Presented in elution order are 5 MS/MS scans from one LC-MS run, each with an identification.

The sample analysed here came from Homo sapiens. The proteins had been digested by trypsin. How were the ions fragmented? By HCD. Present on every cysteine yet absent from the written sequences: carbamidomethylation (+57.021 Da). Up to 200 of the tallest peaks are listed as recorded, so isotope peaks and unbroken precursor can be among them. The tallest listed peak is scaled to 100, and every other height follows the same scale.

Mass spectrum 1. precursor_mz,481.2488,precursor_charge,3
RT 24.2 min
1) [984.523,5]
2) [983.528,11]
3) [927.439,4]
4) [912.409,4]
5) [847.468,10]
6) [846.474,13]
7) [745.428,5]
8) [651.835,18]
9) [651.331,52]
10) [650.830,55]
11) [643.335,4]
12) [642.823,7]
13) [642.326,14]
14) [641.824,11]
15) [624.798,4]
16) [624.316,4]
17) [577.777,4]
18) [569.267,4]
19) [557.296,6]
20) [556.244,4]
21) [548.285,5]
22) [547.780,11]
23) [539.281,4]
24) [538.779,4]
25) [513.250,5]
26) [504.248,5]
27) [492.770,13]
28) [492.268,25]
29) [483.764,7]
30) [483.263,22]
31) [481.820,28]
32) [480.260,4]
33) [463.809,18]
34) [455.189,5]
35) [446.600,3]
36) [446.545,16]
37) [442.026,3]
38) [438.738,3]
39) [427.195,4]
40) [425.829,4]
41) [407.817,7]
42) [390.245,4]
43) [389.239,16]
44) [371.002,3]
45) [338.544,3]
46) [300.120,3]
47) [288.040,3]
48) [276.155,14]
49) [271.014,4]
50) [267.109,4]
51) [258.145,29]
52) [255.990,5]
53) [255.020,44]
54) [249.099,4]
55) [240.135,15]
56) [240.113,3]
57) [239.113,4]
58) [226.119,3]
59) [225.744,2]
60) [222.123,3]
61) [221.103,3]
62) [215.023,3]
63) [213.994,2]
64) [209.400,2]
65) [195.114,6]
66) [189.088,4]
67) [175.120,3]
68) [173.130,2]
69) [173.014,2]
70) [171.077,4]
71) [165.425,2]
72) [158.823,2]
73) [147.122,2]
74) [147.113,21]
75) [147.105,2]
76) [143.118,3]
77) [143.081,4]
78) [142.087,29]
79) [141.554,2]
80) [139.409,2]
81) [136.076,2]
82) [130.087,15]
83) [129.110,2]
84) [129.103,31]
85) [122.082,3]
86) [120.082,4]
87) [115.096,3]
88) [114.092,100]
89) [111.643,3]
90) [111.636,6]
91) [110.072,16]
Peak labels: 147.11 y1 +K, 276.16 y2 +E, 389.24 y3 +I, 745.43 y6 +NNK, 846.47 y7 +T, 983.53 y8 +H, 492.27 y8++, 650.83 y11++ +STE, 142.09 b1 +(ac)-V, 129.10 y1-H2O, 130.09 y1-NH3, 258.15 y2-H2O, 483.26 y8-H2O++, 547.78 y9-H2O++, 641.82 y11-H2O++, 114.09 a1, 171.08 ST-H2O internal, 189.09 ST internal, 221.10 HT-H2O internal, 239.11 HT internal, 249.10 EH-H2O internal, 267.11 EH internal, 455.19 STEH internal, 110.07 imm(H), 115.10 a1 M+1, 390.25 y3 M+1, 483.76 y8-H2O++ M+1, 492.77 y8++ M+1, 548.29 y9-H2O++ M+1, 642.33 y11-H2O++ M+1, 642.82 y11-H2O++ M+2, 651.33 y11++ M+1, 651.84 y11++ M+2, 984.52 y8 M+1
Top hit: (ac)-VSTEHTNNKIEK 99%
Taxon: Homo sapiens

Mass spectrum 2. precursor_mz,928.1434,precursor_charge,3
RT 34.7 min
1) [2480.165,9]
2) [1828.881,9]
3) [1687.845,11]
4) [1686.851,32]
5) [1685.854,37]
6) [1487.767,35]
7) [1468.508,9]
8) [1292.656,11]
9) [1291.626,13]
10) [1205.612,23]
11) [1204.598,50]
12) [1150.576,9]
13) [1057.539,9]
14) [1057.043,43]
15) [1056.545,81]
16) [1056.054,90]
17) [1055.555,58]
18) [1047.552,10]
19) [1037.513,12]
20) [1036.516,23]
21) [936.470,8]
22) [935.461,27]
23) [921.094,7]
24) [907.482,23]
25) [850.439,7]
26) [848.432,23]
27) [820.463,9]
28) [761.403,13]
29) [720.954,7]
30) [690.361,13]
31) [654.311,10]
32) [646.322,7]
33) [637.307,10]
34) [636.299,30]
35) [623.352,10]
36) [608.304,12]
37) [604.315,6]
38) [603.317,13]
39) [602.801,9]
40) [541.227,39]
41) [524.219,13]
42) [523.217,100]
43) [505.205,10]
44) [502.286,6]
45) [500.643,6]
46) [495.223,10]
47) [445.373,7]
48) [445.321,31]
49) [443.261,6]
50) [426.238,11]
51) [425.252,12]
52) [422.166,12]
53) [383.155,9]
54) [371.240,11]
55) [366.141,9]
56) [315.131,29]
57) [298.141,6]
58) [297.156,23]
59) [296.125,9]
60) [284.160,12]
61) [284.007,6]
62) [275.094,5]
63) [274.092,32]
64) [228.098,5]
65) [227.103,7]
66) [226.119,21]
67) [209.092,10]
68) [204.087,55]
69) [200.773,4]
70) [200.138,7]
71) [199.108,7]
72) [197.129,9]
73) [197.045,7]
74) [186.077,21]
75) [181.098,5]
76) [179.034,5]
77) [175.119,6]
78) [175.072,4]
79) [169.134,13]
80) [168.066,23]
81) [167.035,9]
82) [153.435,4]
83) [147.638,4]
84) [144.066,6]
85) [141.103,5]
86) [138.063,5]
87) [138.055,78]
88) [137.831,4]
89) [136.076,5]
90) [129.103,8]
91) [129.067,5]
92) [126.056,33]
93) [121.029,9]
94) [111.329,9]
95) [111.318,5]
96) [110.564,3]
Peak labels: 175.12 y1 +R, 371.24 y3 +PV, 502.29 y4 +M, 690.36 y6 +ST, 761.40 y7 +A, 848.43 y8 +S, 935.46 y9 +S, 1036.52 y10 +T, 1204.60 y12 +PA, 602.80 y12++, 1291.63 y13 +S, 646.32 y13++, 1487.77 y15 +PV, 1685.85 y17 +PT, 907.48 y18++ +K, 1055.56 y21++ +PQA, 227.10 b2 +EP, 209.09 b2-H2O, 296.13 b3-H2O, 383.16 b4-H2O, 541.23 b6-H2O, 654.31 b7-H2O, 199.11 a2, 284.16 PVS internal, 297.16 PQA internal, 425.25 PQAK internal, 623.35 PQAKPT internal, 936.47 y9 M+1, 1037.51 y10 M+1, 1056.05 y21++ M+1, 1686.85 y17 M+1, 1687.85 y17 M+2
Top hit: EPSSGTIPQAKPTPVSPATSSASTMPVR as its M+1 isotope 90%
Taxon: Homo sapiens

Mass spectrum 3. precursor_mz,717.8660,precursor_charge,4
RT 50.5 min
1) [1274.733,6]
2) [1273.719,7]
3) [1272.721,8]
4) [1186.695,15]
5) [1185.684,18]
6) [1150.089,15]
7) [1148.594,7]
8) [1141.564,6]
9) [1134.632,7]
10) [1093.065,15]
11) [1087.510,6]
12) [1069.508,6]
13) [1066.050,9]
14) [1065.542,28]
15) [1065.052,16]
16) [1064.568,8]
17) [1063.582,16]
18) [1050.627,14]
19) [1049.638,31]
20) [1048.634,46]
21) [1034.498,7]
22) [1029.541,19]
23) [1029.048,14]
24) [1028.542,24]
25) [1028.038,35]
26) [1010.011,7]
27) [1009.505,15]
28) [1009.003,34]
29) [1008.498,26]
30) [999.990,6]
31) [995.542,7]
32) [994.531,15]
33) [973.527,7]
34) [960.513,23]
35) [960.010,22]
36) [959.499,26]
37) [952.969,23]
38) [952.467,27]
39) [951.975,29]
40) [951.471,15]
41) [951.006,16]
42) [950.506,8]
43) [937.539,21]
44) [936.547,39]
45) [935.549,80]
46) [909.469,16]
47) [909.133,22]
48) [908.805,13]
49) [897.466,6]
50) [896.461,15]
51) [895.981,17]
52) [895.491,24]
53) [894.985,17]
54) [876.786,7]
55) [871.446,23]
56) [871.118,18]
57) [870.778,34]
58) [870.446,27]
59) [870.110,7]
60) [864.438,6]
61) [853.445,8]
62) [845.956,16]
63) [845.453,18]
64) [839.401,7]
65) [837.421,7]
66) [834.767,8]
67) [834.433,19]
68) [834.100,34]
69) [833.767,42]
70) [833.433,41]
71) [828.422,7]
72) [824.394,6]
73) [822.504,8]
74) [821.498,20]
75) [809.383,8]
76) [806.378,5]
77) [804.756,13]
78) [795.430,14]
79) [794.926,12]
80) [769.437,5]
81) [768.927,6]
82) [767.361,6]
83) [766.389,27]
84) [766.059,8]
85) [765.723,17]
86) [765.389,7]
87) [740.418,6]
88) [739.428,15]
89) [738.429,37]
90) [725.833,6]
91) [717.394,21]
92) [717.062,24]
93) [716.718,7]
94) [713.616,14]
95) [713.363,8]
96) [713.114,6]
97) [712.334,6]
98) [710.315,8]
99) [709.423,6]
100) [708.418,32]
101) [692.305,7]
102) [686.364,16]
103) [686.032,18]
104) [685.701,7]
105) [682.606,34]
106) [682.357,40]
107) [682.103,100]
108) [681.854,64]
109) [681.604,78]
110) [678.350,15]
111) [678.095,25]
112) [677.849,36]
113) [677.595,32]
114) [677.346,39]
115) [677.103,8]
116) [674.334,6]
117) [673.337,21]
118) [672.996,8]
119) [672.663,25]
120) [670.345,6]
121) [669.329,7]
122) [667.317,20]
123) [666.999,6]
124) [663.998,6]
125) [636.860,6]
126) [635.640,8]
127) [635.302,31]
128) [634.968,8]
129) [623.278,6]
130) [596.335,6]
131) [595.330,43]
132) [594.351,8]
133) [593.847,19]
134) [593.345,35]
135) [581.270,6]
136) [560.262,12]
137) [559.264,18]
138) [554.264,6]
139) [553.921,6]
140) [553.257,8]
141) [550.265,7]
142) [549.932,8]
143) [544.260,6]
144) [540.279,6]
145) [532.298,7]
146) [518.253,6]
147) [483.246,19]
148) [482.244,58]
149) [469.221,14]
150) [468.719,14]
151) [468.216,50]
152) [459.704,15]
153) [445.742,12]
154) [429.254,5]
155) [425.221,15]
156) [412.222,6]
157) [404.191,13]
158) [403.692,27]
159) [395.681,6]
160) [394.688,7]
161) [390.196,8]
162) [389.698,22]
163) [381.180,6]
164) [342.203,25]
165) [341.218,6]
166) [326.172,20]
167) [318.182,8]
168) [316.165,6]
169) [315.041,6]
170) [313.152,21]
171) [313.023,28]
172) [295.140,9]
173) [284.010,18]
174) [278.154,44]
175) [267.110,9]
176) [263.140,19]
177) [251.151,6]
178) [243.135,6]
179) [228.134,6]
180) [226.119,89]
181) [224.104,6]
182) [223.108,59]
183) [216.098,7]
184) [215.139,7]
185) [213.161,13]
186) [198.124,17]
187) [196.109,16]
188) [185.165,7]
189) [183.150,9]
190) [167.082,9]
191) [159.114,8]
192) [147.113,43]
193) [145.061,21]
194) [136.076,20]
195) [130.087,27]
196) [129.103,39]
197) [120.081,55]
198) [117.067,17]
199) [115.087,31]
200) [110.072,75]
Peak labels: 147.11 y1 +K, 278.15 y2 +M, 425.22 y3 +F, 482.24 y4 +G, 595.33 y5 +L, 708.42 y6 +L, 821.50 y7 +L, 935.55 y8 +N, 1048.63 y9 +L, 1185.68 y10 +H, 593.35 y10++, 1272.72 y11 +S, 636.86 y11++, 794.93 y14++ +SQT, 845.45 y15++ +T, 894.99 y16++ +V, 959.50 y17++ +E, 1028.04 y18++ +H, 685.70 y18+++, 833.43 y22+++, 681.60 y24++++ +PQ, 145.06 b2 +GS, 129.10 y1-H2O, 130.09 y1-NH3, 950.51 y17-H2O++, 951.01 y17-NH3++, 224.10 b3-H2O, 667.32 b7-NH3, 581.27 b11-NH3++, 117.07 a2, 713.11 p-H2O++++, 713.36 p-NH3++++, 295.14 SPQ-H2O internal, 313.15 SPQ internal, 318.18 LGF internal, 341.22 LNL internal, 412.22 PQSV internal, 540.28 PQSVQ internal, 110.07 imm(H), 120.08 imm(F), 483.25 y4 M+1, 593.85 y10++ M+1, 594.35 y10++ M+2, 596.34 y5 M+1, 681.85 y24++++ M+1, 682.10 y24++++ M+2, 682.36 y24++++ M+3, 686.03 y18+++ M+1, 686.36 y18+++ M+2, 709.42 y6 M+1, 713.62 p-NH3++++ M+1, 795.43 y14++ M+1, 822.50 y7 M+1, 833.77 y22+++ M+1, 834.10 y22+++ M+2, 834.43 y22+++ M+3, 845.96 y15++ M+1, 895.49 y16++ M+1, 936.55 y8 M+1, 960.01 y17++ M+1, 960.51 y17++ M+2, 1028.54 y18++ M+1, 1029.05 y18++ M+2, 1049.64 y9 M+1, 1186.70 y10 M+1, 1273.72 y11 M+1, 1274.73 y11 M+2
Top hit: GSPQSVQEHEVTSQTSHLNLLLGFMK as its M+1 isotope 90%
Taxon: Homo sapiens

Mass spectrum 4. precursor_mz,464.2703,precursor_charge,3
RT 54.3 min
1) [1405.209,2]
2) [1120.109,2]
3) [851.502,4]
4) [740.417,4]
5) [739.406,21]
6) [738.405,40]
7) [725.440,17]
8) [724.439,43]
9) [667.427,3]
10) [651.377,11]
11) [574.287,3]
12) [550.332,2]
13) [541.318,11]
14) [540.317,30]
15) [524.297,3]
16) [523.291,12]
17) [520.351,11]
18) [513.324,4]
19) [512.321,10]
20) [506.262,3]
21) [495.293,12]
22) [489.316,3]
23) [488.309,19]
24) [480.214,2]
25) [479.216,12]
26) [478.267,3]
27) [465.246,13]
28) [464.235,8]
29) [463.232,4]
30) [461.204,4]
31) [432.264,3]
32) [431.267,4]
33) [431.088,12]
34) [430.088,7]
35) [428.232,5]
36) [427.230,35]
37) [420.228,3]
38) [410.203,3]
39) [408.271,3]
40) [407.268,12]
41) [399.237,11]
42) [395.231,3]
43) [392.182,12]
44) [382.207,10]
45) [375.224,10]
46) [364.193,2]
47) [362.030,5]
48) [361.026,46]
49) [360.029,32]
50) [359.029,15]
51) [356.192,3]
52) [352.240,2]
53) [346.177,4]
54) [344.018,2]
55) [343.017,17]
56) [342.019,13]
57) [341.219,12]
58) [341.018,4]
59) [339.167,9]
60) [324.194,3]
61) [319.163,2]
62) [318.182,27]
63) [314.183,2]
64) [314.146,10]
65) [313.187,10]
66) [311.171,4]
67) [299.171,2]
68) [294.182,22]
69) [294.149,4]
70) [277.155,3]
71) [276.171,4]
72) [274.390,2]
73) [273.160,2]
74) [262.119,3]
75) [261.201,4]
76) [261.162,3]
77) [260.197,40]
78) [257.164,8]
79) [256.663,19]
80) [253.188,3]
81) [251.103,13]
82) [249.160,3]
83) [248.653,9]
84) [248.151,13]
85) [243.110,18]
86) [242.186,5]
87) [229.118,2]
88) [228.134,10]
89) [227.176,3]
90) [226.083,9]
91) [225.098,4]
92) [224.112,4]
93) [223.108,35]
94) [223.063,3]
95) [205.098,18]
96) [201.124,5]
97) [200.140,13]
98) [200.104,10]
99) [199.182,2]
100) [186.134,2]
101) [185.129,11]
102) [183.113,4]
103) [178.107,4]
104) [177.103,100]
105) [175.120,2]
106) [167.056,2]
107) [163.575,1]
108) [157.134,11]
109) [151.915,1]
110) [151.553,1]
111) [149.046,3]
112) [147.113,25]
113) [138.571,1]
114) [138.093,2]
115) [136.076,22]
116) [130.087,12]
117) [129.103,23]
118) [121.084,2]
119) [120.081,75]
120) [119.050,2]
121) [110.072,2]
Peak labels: 147.11 y1 +K, 260.20 y2 +L, 375.22 y3 +D, 488.31 y4 +L, 651.38 y5 +Y, 738.41 y6 +S, 185.13 b2 +LA, 313.19 b3 +Q, 427.23 b4 +N, 540.32 b5 +I, 129.10 y1-H2O, 130.09 y1-NH3, 242.19 y2-H2O, 410.20 b4-NH3, 523.29 b5-NH3, 157.13 a2, 399.24 a4, 512.32 a5, 314.15 AQN internal, 341.22 NIL internal, 356.19 QNI internal, 392.18 YLD internal, 479.22 SYLD internal, 136.08 imm(Y), 186.13 b2 M+1, 261.20 y2 M+1, 428.23 b4 M+1, 489.32 y4 M+1, 513.32 a5 M+1, 524.30 b5-NH3 M+1, 541.32 b5 M+1, 739.41 y6 M+1
Top hit: LAQNILSYLDLK 99%
Taxon: Homo sapiens

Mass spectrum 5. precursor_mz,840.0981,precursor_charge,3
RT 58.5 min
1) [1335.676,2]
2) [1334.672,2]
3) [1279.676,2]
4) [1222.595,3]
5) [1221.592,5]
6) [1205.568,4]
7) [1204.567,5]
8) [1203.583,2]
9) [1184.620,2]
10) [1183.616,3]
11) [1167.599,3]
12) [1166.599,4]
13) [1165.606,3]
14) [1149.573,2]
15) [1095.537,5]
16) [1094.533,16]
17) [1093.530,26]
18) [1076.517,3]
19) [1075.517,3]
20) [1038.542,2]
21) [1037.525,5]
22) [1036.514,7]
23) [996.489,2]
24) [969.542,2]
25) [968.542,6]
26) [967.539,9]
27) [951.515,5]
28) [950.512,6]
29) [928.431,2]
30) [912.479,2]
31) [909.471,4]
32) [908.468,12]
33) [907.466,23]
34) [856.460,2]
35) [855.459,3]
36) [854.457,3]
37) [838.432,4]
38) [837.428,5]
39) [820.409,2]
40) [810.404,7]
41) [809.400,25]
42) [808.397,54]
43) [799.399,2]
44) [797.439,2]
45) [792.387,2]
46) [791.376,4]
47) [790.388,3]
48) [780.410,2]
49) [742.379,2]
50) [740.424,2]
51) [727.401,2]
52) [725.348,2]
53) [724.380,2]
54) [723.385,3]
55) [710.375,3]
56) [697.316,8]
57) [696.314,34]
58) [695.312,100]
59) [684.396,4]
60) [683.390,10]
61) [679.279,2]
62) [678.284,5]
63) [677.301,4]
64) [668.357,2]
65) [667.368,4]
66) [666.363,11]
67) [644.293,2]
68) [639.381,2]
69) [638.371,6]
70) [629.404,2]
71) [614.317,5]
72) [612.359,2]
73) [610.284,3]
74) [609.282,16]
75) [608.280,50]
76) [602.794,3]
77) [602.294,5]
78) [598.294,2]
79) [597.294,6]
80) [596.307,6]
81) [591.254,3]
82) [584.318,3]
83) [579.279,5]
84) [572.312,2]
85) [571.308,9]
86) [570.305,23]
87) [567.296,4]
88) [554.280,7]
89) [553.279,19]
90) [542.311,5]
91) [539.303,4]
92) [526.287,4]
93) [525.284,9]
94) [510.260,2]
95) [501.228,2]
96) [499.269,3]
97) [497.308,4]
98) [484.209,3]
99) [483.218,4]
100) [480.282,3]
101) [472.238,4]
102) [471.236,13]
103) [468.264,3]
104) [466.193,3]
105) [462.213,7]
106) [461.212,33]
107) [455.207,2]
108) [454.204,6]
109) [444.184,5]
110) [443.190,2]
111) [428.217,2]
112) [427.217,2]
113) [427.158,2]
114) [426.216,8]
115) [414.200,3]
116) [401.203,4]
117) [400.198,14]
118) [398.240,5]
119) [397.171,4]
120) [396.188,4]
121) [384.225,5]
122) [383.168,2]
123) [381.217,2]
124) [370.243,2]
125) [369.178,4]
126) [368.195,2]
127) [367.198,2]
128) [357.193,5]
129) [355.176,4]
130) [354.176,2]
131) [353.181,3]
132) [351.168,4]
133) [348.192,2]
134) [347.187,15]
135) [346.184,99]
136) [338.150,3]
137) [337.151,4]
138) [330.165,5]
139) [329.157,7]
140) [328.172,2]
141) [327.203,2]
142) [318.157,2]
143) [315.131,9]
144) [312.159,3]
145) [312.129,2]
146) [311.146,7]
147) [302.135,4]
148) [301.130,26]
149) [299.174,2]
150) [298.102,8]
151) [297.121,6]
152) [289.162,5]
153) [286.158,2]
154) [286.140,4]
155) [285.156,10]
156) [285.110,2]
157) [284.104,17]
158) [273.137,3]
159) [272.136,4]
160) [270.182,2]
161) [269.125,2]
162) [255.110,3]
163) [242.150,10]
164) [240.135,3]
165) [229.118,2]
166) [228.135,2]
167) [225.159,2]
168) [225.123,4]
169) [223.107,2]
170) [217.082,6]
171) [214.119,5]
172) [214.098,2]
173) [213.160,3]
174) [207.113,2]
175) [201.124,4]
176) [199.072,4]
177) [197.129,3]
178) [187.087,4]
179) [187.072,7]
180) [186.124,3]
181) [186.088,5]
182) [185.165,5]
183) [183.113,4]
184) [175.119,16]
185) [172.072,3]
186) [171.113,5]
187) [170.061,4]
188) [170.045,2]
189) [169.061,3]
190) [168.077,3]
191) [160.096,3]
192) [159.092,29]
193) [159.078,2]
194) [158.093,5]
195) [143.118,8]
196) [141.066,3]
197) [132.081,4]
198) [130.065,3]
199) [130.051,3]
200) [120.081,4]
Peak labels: 175.12 y1 +R, 289.16 y2 +N, 346.18 y3 +G, 461.21 y4 +D, 608.28 y5 +F, 695.31 y6 +S, 808.40 y7 +L, 907.47 y8 +V, 1036.51 y9 +E, 1093.53 y10 +G, 1221.59 y11 +Q, 1334.67 y12 +I, 171.11 b2 +AV, 357.19 b3 +W, 471.24 b4 +N, 570.31 b5 +V, 683.39 b6 +L, 854.46 b8 +GN, 967.54 b9 +L, 1183.62 b11 +SE, 158.09 y1-NH3, 272.14 y2-NH3, 328.17 y3-H2O, 329.16 y3-NH3, 444.18 y4-NH3, 591.25 y5-NH3, 677.30 y6-H2O, 678.28 y6-NH3, 790.39 y7-H2O, 791.38 y7-NH3, 396.19 y7-NH3++, 1075.52 y10-H2O, 1203.58 y11-H2O, 1204.57 y11-NH3, 602.29 y11-H2O++, 553.28 b5-NH3, 666.36 b6-NH3, 723.39 b7-NH3, 837.43 b8-NH3, 950.51 b9-NH3, 1165.61 b11-H2O, 1279.68 b12-NH3, 143.12 a2, 542.31 a5, 159.08 GE-CO internal, 169.06 GE-H2O internal, 172.07 GN internal, 183.11 LS-H2O internal, 185.17 VL-CO internal, 186.09 QG internal, 186.12 NV-CO internal, 187.07 GE internal, 199.07 SE-H2O internal, 201.12 LS internal, 213.16 VL internal, 214.12 NV internal, 217.08 SE internal, 228.14 NL internal, 229.12 EV internal, 242.15 IQ internal, 270.18 VLG internal, 273.14 WN-CO internal, 285.16 LGN internal, 286.14 GEV internal, 286.16 VW internal, 297.12 QGE-H2O internal, 299.17 IQG internal, 301.13 WN internal, 312.16 LSE-H2O internal, 315.13 QGE internal, 327.20 NVL internal, 330.17 LSE internal, 348.19 LSF internal, 384.23 NVLG internal, 398.24 LGNL internal, 400.20 VWN internal, 414.20 QGEV internal, 428.22 EIQG internal, 499.27 VWNV internal, 120.08 imm(F), 159.09 imm(W), 160.10 imm(W) M+1, 302.14 WN internal M+1, 347.19 y3 M+1, 401.20 VWN internal M+1, 462.21 y4 M+1, 472.24 b4 M+1, 554.28 b5-NH3 M+1, 571.31 b5 M+1, 572.31 b5 M+2, 602.79 y11-H2O++ M+1, 609.28 y5 M+1, 610.28 y5 M+2, 667.37 b6-NH3 M+1, 684.40 b6 M+1, 696.31 y6 M+1, 697.32 y6 M+2, 809.40 y7 M+1, 810.40 y7 M+2, 838.43 b8-NH3 M+1, 855.46 b8 M+1, 856.46 b8 M+2, 908.47 y8 M+1, 909.47 y8 M+2, 951.52 b9-NH3 M+1, 968.54 b9 M+1, 969.54 b9 M+2, 1037.53 y9 M+1, 1076.52 y10-H2O M+1, 1094.53 y10 M+1, 1095.54 y10 M+2, 1184.62 b11 M+1, 1205.57 y11-NH3 M+1, 1222.60 y11 M+1, 1335.68 y12 M+1
Top hit: AVWNVLGNLSEIQGEVLSFDGNR as its M+1 isotope 90%
Taxon: Homo sapiens